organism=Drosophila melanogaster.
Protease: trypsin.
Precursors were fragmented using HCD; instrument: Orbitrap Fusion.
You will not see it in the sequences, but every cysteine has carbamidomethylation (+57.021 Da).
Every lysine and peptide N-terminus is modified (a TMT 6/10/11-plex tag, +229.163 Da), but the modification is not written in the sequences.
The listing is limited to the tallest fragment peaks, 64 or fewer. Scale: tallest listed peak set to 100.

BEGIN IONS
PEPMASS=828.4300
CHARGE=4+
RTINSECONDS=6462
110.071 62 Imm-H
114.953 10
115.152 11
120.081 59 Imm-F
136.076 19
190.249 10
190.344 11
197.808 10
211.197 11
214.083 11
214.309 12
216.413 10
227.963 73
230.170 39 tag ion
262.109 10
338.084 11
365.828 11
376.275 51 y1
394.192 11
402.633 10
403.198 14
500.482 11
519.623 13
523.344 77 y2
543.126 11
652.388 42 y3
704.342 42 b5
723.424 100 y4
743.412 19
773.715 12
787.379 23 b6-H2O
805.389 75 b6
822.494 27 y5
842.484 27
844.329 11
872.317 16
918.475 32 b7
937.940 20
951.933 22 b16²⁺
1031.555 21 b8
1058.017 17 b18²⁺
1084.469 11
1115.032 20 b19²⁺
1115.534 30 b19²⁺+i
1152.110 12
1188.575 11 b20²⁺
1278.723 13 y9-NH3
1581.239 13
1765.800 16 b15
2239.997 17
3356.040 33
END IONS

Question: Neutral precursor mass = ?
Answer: Result 3309.691 Da; calc: (m/z − 1.00728) × 4.

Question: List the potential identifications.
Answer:
1. STNGDTLLGGEDFDNHIVNFLVAEFK (prob. 99%)